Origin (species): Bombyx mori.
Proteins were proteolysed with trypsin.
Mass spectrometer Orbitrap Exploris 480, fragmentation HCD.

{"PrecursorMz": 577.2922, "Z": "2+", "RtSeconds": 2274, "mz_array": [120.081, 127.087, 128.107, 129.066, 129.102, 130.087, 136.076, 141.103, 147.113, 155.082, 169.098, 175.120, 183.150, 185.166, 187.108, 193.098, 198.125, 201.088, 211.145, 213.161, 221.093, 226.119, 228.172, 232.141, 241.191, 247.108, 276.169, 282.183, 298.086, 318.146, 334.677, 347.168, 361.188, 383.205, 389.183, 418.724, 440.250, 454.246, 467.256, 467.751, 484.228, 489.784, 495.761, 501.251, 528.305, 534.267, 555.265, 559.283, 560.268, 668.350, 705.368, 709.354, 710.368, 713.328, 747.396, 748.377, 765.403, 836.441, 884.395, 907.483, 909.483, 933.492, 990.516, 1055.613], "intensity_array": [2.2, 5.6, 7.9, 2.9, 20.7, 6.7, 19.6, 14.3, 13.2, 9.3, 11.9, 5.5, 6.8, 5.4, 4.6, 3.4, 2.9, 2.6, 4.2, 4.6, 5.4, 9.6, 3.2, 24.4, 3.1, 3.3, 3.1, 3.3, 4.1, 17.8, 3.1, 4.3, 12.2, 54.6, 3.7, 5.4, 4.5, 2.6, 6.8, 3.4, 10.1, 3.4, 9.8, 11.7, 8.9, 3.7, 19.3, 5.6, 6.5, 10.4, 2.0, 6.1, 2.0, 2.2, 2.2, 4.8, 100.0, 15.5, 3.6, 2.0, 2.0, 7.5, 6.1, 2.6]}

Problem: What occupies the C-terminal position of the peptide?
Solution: The residue is arginine (R).

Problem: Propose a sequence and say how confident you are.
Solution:
1. YGPAPLAHDGR (prob. 0.99)

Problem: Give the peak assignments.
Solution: 175.120 is y1 | 232.141 is y2 | 347.168 is y3 | 484.228 is y4 | 555.265 is y5 | 668.350 is y6 | 334.677 is y6 2+ | 765.403 is y7 | 383.205 is y7 2+ | 836.441 is y8 | 418.724 is y8 2+ | 933.492 is y9 | 990.516 is y10 | 495.761 is y10 2+ | 221.093 is b2 | 318.146 is b3 | 389.183 is b4 | 747.396 is y7-H2O | 748.377 is y7-NH3 | 193.098 is a2 | 361.188 is a4 | 127.087 is int. GP-CO | 141.103 is int. PA-CO | 155.082 is int. GP | 169.098 is int. PA | 183.150 is int. PL-CO | 211.145 is int. PL | 226.119 is int. GPA | 282.183 is int. APL | 534.267 is int. PLAHD | 136.076 is immonium Y